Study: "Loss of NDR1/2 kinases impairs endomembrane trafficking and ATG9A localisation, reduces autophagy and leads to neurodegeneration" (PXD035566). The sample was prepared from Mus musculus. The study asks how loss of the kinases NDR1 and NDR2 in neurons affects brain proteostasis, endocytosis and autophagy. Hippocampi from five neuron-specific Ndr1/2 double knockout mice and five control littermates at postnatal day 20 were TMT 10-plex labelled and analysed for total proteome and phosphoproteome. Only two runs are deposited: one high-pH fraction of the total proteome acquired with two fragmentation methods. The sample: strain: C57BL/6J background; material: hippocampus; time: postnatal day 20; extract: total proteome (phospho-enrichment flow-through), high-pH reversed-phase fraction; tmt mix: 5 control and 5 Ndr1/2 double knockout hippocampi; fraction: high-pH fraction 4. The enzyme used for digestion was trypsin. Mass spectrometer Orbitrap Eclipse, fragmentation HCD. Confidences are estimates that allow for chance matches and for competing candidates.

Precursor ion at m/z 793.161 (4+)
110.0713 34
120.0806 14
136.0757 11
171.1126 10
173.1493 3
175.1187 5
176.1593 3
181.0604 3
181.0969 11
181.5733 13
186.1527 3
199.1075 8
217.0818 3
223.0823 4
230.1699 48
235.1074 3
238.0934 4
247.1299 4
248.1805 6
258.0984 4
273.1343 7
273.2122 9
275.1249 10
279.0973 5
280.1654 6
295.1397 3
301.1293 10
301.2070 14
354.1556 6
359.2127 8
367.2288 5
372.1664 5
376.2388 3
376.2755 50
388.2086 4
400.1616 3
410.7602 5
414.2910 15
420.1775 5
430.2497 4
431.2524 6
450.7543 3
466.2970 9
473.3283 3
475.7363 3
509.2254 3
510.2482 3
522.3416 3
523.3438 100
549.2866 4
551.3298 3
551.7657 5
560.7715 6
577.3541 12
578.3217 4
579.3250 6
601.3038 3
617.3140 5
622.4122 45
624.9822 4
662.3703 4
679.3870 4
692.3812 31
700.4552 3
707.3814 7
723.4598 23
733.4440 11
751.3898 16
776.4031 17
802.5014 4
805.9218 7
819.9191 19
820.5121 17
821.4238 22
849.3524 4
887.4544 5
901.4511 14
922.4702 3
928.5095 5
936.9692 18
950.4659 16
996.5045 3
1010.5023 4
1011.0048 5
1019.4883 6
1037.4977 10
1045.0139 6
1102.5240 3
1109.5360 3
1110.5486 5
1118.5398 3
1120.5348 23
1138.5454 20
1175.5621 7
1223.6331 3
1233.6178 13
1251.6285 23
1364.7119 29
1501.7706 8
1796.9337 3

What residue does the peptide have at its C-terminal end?
K (lysine).

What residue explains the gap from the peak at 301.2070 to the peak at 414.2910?
With a residue mass of 113.0841, leucine or isoleucine (L/I) matches the gap of 113.0840.

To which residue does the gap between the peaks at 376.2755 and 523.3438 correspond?
For a gap of 147.0683, the match is phenylalanine (F), with residue mass 147.0684.

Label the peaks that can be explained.
y1 +K[TMT6plex] 376.2755, y2 +F 523.3438, y3 +V 622.4122, y4 +T 723.4598, y5 +P 820.5121, y5^2 410.7602, b1 +[TMT6plex]-A 301.2070, b2 +L 414.2910, b3 +Y 577.3541, b4 +D 692.3812, b5 +E 821.4238, b6 +E 950.4659, b7 +S 1037.4977, b8 +T 1138.5454, b9 +I 1251.6285, b10 +I 1364.7119, b11 +H 1501.7706, b11^2 751.3898, b12^2 +H 819.9191, b13^2 +Y 901.4511, b13^3 601.3038, b14^2 +A 936.9692, b14^3 624.9822, b15^2 +F 1010.5023, b17^2 +SE 1118.5398, b18^2 +N 1175.5621, y5-18 802.5014, b7-18 1019.4883, b8-18 1120.5348, b9-18 1233.6178, b16-18^2 1045.0139, b17-18^2 1109.5360, a1 273.2122, a6 922.4702, a8 1110.5486, a9 1223.6331, int(PT-28) 171.1126, int(PT-18) 181.0969, int(PT) 199.1075, int(ES) 217.0818, int(YA) 235.1074, int(HH-28) 247.1299, int(HY-28) 273.1343, int(HH) 275.1249, int(YD) 279.0973, int(HY) 301.1293, int(HYA) 372.1664, int(IHH) 388.2086, int(HHYA) 509.2254, immonium H 110.0713, immonium F 120.0806, immonium Y 136.0757, intact tag 230.1699, b15^2 M+1 1011.0048

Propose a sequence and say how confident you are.
#1 [TMT6plex]-ALYDEESTIIHHYAFSENPTVFK[TMT6plex]	firm

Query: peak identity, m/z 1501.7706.
The identity of the m/z 1501.7706 peak is b11: the first 11 residues (ALYDEESTIIH), charge 1+.

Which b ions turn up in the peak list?
b1, b2, b3, b4, b5, b6, b7, b8, b9, b10, b11, b12, b13, b14, b15, b17 and b18.

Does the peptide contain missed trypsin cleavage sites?
There are none.

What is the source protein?
Beta-1,3-glucosyltransferase (B3glct, Q8BHT6), residues 151 to 173.